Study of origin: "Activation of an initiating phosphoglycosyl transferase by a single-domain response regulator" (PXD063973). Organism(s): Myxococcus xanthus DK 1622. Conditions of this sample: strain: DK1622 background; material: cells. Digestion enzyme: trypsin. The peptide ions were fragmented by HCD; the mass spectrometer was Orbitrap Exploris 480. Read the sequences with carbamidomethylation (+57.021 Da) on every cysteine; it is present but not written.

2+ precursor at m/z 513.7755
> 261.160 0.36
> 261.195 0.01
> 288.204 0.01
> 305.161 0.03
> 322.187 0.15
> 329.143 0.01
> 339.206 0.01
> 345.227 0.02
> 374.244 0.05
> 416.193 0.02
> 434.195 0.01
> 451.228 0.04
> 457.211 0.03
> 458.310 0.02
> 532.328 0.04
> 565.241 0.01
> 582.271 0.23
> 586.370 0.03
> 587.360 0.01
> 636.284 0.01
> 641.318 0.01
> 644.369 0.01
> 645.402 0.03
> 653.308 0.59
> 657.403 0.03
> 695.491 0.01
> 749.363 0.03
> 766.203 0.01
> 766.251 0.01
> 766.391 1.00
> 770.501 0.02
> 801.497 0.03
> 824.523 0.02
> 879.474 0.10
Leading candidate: FLLAMEFR
Confidence: secure, 99%
PTMs: none
Elemental formula: C49H75N11O11S
Calculated monoisotopic mass: 1025.5368 Da
Explained intensity: 86%
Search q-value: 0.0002
Protein match: NADH-quinone oxidoreductase subunit D (nuoD, Q1D8S7)
Protein positions: 152-159
Taxon: Myxococcus xanthus
Observed mass: 1025.536 Da
Cleavage: one end was not made by the enzyme
What each peak is:
* 261.16 = b2
* 305.16 = y2-NH3
* 322.19 = y2
* 374.24 = b3
* 451.23 = y3
* 565.24 = y4-NH3
* 582.27 = y4
* 636.28 = y5-NH3
* 653.31 = y5
* 749.36 = y6-NH3
* 766.39 = y6
* 879.47 = y7